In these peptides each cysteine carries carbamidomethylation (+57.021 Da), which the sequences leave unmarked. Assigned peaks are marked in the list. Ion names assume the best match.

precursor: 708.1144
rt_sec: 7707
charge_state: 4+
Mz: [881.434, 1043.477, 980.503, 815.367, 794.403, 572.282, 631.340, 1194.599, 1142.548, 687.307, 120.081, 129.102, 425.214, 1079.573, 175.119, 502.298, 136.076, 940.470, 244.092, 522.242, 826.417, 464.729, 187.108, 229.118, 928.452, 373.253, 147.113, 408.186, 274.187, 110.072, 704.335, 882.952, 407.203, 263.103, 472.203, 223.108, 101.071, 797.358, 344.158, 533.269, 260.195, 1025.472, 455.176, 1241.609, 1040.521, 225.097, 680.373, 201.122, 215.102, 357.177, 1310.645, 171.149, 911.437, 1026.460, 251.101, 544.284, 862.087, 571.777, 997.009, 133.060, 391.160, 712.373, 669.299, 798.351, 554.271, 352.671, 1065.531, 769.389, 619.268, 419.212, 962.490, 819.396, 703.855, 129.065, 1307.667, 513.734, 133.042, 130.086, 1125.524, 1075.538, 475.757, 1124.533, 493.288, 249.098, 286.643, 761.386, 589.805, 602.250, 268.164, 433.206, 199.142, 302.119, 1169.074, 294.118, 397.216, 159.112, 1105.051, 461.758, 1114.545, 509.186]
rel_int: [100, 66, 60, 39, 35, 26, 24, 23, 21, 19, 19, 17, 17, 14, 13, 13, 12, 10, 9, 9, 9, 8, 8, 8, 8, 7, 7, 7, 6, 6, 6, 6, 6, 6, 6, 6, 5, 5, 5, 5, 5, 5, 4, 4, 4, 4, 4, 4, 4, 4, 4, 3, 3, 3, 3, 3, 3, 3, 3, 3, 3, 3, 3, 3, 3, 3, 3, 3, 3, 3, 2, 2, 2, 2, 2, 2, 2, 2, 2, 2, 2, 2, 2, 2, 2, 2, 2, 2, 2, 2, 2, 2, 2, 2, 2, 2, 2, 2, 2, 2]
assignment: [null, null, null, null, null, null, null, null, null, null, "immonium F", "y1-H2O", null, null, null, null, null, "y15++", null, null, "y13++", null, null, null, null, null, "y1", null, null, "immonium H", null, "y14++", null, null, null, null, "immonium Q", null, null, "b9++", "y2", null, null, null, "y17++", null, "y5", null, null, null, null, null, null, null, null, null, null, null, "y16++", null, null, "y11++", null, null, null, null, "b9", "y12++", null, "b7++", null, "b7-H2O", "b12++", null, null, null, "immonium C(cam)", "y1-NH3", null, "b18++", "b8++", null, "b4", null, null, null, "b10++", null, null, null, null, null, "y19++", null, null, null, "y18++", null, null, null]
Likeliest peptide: VKQHQESLDINNPRDFIDCFLIK
Est. probability: 0.90
Lower-ranked matches: none
Mods: only the fixed ones
Monoisotopic mass: 2828.4279 Da
Error: +0.2 ppm
Share of listed intensity explained: 16%
From protein: unspecific monooxygenase (Cyp2c65, Q148B1)
Protein's organism: Mus musculus
Precursor neutral mass: 2828.428 Da
Apparently also in the isolation window: HSSIFDQLDVVSYEEVVR [z=3] - 175.119 (y1); 225.097 (b2); 274.187 (y2); 373.253 (y3); 425.214 (b4); 502.298 (y4); 572.282 (b5); 631.340 (y5); 687.307 (b6); 794.403 (y6); 815.367 (b7); 881.434 (y7); 928.452 (b8); 980.503 (y8); 1043.477 (b9); 1079.573 (y9); 1142.548 (b10); 1194.599 (y10); 1241.609 (b11)

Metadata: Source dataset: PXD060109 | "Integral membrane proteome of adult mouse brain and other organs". The material is from Mus musculus. Label-free quantitative proteomics of integral membrane fractions from brain and other organs of adult wild-type mice, used to compare the abundance of calcium transport systems (PMCA, NCX, SERCA) across tissues. There is one run per tissue. The sample: genotype: wild type; material: intestine; extract: integral membrane fraction (carbonate-extracted); time: adult. Protein digestion was performed with trypsin.